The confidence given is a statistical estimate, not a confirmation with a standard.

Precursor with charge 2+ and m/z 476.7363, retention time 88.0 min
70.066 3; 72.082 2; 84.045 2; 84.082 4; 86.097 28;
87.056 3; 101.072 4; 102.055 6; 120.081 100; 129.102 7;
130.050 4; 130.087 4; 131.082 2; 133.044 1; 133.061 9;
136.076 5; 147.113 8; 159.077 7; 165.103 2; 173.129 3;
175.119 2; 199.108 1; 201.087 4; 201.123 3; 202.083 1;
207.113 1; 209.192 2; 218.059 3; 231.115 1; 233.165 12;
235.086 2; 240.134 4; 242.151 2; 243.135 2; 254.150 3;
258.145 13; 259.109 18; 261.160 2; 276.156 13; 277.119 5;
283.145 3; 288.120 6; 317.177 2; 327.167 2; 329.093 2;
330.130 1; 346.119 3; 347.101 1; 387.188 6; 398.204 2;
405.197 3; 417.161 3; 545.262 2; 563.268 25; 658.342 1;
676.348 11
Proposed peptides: {"EFLDSWR": "toss-up, 45%", "other": "toss-up, 55%"}
Neutral mass: 951.458 Da
Annotation:
m/z 84.045: Imm-E-H2O
m/z 86.097: Imm-L/I
m/z 102.055: a1
m/z 120.081: Imm-F
m/z 175.119: y1
m/z 233.165: int FL-CO
m/z 259.109: b2-H2O
m/z 261.160: int FL
m/z 277.119: b2
m/z 563.268: y4
m/z 658.342: y5-H2O
m/z 676.348: y5

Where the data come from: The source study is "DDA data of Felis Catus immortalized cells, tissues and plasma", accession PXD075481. The sample comes from Felis catus. Sample details: material: brain tissue; health: healthy. The sample was digested using trypsin. How were the spectra acquired? On Q Exactive HF, using HCD.